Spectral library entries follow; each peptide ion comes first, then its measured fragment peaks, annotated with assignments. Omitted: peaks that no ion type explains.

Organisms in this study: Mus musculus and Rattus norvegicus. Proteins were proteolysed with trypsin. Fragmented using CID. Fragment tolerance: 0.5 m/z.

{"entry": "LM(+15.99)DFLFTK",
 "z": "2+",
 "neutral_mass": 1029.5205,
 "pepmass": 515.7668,
 "x": [770.5,917.6,395.4,655.4,459.3,261.2,376.2,636.5,248.3,783.4,752.6],
 "intensity": [100.0,21.5,14.9,14.6,9.8,9.4,8.4,6.4,5.6,3.8,3.1],
 "ion": ["y6","y7","y3","y5","y7^2","b2","b3","b5","y2","b6","y6-H2O"]}
P(correct): 0.99

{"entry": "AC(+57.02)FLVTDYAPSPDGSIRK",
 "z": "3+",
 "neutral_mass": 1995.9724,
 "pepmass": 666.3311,
 "x": [883.5,810.0,753.4,703.9,595.8,478.7,379.2,956.5,591.3,492.1,514.4,874.5,772.6,560.3,232.0,773.5],
 "intensity": [100.0,44.2,42.4,34.5,8.1,5.5,5.2,4.3,4.0,3.8,3.3,3.2,2.8,2.7,2.2,1.5],
 "ion": ["y16^2","y15^2","y14^2","y13^2","y11^2","y9^2","b3","y9","b5","b4","y10^2","y16-H2O^2","y7","y5","b2","y7 13C"]}
P(correct): 0.99